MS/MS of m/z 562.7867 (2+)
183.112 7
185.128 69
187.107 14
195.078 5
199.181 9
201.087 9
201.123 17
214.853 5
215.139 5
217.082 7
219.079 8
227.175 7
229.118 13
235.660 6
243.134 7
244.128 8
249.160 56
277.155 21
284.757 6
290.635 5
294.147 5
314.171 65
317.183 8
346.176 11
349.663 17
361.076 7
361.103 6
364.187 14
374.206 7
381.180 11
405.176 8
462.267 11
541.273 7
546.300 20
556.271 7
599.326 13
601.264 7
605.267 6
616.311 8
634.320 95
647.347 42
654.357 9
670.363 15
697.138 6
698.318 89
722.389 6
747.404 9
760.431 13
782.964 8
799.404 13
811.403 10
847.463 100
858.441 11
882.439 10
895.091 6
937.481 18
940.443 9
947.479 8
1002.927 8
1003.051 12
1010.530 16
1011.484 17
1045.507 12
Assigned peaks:
| m/z | ion |
|---|---|
| 634.320 | y6-CH4SO |
| 698.318 | y6 |
| 185.128 | b2 |
| 314.171 | b3 |
| 1011.484 | y9 |
| 349.663 | y6 2+ |
| 381.180 | y3 |
| 811.403 | y7 |
| 940.443 | y8 |
| 747.404 | y7-CH4SO |
| 405.176 | int(PGYS) |
| 317.183 | y3-CH4SO |
| 947.479 | y9-CH4SO |
| 601.264 | y5 |
| 294.147 | y2 |
Likeliest peptide: IAELPGYSM[+15.9949]K [99%]
Modified residues: oxidation on M9 | Formula: C50H81N11O16S | Taxon: Chlorobaculum tepidum | Stretches of unproven order: G6-Y7, M9-K10
Probable co-eluting peptide: LYSLTGQSVR, charge 2, m/z 562.31; its peaks: b2 277.155, b3 364.187, y5 546.300, y6 647.347, y7 760.431, y8 847.463, y9 1010.530

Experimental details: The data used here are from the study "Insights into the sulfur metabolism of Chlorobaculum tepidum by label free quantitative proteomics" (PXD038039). The sample originates from Chlorobaculum tepidum TLS. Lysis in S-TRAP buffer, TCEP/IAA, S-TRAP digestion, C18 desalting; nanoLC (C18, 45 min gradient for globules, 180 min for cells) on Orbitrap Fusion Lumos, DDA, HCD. The peptides come from proteins digested with trypsin. Spectra were acquired by HCD fragmentation.